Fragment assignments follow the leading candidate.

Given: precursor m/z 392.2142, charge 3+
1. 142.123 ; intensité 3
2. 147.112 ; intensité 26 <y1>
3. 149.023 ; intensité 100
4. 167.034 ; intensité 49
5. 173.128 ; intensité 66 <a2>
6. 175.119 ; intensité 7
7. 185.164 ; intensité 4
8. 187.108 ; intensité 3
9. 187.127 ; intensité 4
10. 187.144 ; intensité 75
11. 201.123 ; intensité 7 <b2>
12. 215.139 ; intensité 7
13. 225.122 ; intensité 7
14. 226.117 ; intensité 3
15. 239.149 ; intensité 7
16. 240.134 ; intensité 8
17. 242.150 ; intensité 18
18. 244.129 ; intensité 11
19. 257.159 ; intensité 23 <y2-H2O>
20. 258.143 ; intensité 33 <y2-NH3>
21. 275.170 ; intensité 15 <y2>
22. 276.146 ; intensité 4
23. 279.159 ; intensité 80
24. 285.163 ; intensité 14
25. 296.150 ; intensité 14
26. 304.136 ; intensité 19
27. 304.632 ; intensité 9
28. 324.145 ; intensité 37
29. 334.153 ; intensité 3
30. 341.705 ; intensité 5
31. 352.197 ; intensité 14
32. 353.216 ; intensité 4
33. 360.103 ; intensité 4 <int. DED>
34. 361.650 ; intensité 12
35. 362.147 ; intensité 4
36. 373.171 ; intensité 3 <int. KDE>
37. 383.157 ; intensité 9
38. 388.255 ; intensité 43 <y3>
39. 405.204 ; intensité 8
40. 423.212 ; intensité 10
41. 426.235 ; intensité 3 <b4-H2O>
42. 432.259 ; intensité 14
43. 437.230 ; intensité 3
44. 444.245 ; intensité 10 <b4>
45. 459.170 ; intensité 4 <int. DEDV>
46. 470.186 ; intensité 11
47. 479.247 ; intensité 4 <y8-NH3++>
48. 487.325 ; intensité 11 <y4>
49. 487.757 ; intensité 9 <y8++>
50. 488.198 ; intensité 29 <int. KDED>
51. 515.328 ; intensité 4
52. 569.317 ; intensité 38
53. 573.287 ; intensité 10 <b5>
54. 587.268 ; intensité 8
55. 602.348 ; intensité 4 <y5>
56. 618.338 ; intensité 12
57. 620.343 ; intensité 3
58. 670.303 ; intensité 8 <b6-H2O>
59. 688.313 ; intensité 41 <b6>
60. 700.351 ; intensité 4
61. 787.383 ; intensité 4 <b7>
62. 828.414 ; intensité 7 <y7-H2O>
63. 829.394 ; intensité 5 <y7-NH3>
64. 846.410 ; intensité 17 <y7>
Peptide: SLKDEDVLQK
Match confidence: 0.99
Runners-up: -
Mods: none; Calculated monoisotopic mass: 1173.6241 Da; Cleavages seen: 8 of 9; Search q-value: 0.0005; Protein match: Very-long-chain enoyl-CoA reductase (Tecr, Q64232); Residues: 58-67; Measured neutral mass: 1173.621 Da

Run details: The sample material stems from Rattus norvegicus. The protease here was trypsin. For these measurements the instrument was Q Exactive and fragmentation was done by HCD.